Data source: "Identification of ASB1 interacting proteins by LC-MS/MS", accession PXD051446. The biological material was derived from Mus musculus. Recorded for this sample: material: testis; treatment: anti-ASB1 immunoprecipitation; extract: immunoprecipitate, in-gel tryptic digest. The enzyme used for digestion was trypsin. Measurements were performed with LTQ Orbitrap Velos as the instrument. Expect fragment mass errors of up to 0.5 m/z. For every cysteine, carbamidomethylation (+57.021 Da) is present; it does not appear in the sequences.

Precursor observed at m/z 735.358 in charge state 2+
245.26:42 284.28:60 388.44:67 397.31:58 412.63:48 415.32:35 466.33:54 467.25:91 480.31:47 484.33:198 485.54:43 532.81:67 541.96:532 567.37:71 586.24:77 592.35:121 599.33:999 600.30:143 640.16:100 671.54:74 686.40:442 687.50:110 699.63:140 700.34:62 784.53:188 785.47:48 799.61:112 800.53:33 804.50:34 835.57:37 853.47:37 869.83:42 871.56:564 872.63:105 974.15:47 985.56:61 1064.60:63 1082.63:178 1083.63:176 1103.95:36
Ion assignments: y5+ = 599.33; y6+ = 686.40; y7+ = 799.61; y8+ = 985.56; y9+ = 1082.63; y9++ = 541.96; y10++ = 592.35; b3+ = 388.44; b5+ = 671.54; b6+ = 784.53; b7+ = 871.56; y9-H2O+ = 1064.60; y11-H2O++ = 640.16; b4-H2O+ = 467.25; b7-H2O+ = 853.47; y4-H2O+ or y8-H2O++ = 484.33; y5+ isotope = 600.30; y6+ isotope = 687.50; b6+ isotope = 785.47; y7+ isotope = 800.53; b7+ isotope = 872.63
Match: (+42.01)-MLTPWLSPPDDR, almost certain
Chemical formula: C66H100N16O20S; Explained intensity: 78%; Cleavages seen: 6 of 11; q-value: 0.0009; Protein: Isoform 2 of Leucine-rich repeat-containing protein 36 (Lrrc36, Q3V0M2-2); Location: 1-12; Organism: Mus musculus